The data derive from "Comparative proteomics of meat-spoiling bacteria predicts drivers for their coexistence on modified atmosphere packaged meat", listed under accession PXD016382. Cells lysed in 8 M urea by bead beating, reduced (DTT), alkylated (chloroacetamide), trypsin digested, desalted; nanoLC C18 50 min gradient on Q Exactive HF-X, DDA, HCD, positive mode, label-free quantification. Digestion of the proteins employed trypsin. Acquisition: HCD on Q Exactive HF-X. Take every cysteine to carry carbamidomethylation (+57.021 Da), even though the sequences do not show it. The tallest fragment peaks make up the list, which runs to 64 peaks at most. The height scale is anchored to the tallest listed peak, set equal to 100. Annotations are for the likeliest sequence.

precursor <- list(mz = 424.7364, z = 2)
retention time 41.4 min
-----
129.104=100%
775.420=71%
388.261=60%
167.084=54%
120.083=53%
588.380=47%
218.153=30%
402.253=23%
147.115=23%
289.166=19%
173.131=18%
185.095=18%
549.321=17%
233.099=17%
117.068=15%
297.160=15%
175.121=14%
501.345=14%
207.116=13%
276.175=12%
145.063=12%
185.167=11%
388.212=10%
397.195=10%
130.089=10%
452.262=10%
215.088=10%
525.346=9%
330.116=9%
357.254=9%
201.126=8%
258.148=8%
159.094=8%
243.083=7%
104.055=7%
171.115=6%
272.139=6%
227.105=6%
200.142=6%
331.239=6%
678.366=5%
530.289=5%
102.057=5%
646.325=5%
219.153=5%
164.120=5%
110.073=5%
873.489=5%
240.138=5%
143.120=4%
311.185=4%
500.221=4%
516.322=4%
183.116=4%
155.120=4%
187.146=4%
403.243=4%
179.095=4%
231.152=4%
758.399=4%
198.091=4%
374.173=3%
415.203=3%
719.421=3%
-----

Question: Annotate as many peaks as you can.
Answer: a1+ (102.057), immonium M (104.055), y1-H2O+ (129.104), y1-NH3+ (130.089), y1+ (147.115), y2-H2O+ (200.142), y2-NH3+ (201.126), y2+ (218.153), a2+ (233.099), internal-SLG-H2O (240.138), b2-H2O+ (243.083), internal-SLG (258.148), b3-H2O+ (330.116), y3+ (331.239), y4+ (388.261), b5-H2O+ (500.221), y5+ (501.345), y6+ (588.380), y7+ (719.421)

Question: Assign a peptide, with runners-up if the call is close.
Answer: EMSLGLAK
ID confidence: 0.99

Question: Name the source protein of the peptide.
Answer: tRNA-dihydrouridine synthase (RAK27_12265, A0AAW9JUZ8, Carnobacterium maltaromaticum), residues 86 to 93.

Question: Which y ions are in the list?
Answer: y1, y2, y3, y4, y5, y6 and y7.

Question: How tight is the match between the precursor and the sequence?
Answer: Against the calculated m/z of 424.7309, the error is +12.8 ppm.

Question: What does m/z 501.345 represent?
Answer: Peak at m/z 501.345, assigned y5+: the last 5 residues (LGLAK), charge 1+.